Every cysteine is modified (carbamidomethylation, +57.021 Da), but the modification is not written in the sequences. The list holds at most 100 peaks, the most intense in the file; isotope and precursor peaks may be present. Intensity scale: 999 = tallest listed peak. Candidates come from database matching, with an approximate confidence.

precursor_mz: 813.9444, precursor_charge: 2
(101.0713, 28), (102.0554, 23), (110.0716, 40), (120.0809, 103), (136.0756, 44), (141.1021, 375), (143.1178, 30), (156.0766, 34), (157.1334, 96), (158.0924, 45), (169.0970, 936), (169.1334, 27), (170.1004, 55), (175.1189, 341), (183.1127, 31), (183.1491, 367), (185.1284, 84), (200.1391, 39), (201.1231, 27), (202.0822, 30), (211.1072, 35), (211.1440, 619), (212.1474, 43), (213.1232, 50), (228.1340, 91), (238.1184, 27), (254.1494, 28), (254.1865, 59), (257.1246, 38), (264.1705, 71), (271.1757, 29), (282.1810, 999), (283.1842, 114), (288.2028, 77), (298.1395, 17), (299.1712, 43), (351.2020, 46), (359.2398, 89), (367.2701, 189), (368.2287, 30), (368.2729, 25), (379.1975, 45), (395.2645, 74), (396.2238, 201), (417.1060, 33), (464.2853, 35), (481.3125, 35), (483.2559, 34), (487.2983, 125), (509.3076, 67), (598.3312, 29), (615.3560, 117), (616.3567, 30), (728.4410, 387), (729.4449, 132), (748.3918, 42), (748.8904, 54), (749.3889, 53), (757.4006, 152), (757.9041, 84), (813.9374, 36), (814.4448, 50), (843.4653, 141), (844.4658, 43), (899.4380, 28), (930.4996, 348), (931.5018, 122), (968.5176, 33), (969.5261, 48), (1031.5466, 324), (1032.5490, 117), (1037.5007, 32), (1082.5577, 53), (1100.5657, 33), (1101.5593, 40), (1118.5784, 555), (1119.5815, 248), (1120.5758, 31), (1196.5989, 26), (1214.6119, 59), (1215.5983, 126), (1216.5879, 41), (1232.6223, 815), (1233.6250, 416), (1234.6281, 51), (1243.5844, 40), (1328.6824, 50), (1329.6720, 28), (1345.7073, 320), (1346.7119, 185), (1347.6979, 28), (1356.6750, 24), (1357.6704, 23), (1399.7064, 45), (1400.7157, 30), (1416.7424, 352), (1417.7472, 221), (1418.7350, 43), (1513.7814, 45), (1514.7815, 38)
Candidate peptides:
* LPALNSTSDLQQALR [almost certain, 99%]
Mods: none | Elemental formula: C69H119N21O24 | Mass error: +0.3 ppm | Intensity explained: 90% | Backbone bonds with an ion: 14 of 14 | Neutral mass: 1625.874 Da | Order not fixed by the main ion series: none
Fragment ions:
175.1189	y1 +R
288.2028	y2 +L
359.2398	y3 +A
487.2983	y4 +Q
615.3560	y5 +Q
728.4410	y6 +L
843.4653	y7 +D
930.4996	y8 +S
1031.5466	y9 +T
1118.5784	y10 +S
1232.6223	y11 +N
1345.7073	y12 +L
1416.7424	y13 +A
757.4006	y14++ +P
211.1440	b2 +LP
282.1810	b3 +A
395.2645	b4 +L
509.3076	b5 +N
899.4380	b9
158.0924	y1-NH3
271.1757	y2-NH3
598.3312	y5-NH3
1100.5657	y10-H2O
1101.5593	y10-NH3
1214.6119	y11-H2O
1215.5983	y11-NH3
1328.6824	y12-NH3
1399.7064	y13-NH3
748.3918	y14-H2O++
748.8904	y14-NH3++
264.1705	b3-H2O
183.1491	a2
254.1865	a3
367.2701	a4
481.3125	a5
813.9374	p++
141.1021	int PA-CO
157.1334	int AL-CO
169.0970	int PA
185.1284	int AL
200.1391	int LN-CO
202.0822	int NS
228.1340	int LN
257.1246	int QQ
299.1712	int ALN
396.2238	int PALN
483.2559	int PALNS
101.0713	Imm-Q
170.1004	int PA iso1
212.1474	b2 iso1
283.1842	b3 iso1
368.2729	a4 iso1
616.3567	y5 iso1
729.4449	y6 iso1
749.3889	y14-NH3++ iso1
757.9041	y14++ iso1
814.4448	p++ iso1
844.4658	y7 iso1
931.5018	y8 iso1
1032.5490	y9 iso1
1119.5815	y10 iso1
1120.5758	y10 iso2
1233.6250	y11 iso1
1234.6281	y11 iso2
1346.7119	y12 iso1
1400.7157	y13-NH3 iso1
1417.7472	y13 iso1

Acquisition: The sample analysed here came from Synechococcus elongatus PCC 7942 = FACHB-805. The study examines how thylakoid membranes and photosynthetic complexes are formed in the cyanobacterium Synechococcus elongatus PCC 7942. Thylakoid biogenesis was modulated by light: cultures were grown 14 days under growth light or high light, then the high-light culture was moved to low light for 5 days. Thylakoid membrane proteomes were compared across these stages by label-free quantification. The protein sample was treated with trypsin for digestion. Which instrument? Q Exactive.